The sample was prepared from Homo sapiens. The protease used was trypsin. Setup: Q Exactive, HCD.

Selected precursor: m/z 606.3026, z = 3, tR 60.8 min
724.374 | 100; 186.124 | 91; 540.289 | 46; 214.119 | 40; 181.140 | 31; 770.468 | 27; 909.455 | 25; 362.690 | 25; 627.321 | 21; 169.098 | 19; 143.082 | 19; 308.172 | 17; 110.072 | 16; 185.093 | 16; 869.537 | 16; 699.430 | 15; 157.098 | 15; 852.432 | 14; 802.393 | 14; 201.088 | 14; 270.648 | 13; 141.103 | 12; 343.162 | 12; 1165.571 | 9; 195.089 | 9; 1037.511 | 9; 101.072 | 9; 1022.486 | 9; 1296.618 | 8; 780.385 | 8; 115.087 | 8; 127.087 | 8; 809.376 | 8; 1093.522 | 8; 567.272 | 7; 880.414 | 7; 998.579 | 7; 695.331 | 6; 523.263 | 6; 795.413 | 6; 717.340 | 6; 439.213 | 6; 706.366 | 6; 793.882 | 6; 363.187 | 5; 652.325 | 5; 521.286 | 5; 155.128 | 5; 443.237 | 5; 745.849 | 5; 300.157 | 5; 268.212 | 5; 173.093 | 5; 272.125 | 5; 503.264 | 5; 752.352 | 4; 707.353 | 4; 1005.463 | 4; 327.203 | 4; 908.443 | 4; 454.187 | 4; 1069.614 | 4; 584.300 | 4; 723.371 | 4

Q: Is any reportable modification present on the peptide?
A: Yes. Reportable: a heavy SILAC label on R17.

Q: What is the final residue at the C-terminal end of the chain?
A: Arginine [R].

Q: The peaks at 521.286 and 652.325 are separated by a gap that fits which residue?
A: Spacing 131.039 -> methionine (M), residue mass 131.040.

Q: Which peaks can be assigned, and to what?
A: 101.072 is imm(Q) | 110.072 is imm(H) | 141.103 is int AP-28 | 157.098 is int PS-28 | 169.098 is int AP | 181.140 is y1 | 185.093 is int PS | 186.124 is a2 | 195.089 is int GH | 214.119 is b2 | 270.648 is y4^2 | 308.172 is int LGH | 327.203 is b3 | 362.690 is y6^2 | 439.213 is int LGHM | 443.237 is y3 | 454.187 is int GHMQ | 521.286 is b5 | 523.263 is y4-17 | 540.289 is y4 | 627.321 is y5 | 652.325 is b6 | 706.366 is y6-18 | 707.353 is y6-17 | 717.340 is y13^2 | 724.374 is y6 | 745.849 is y14^2 | 780.385 is b7 | 793.882 is y15-17^2 | 795.413 is y7 | 802.393 is y15^2 | 852.432 is y8 | 908.443 is b8 | 909.455 is y9 | 1005.463 is b10-17 | 1022.486 is b10 | 1037.511 is y10 | 1093.522 is b11 | 1165.571 is y11 | 1296.618 is y12

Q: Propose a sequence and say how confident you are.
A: NVLGHMQQGGAPSPFDR(+6.02)
Estimated confidence: 0.99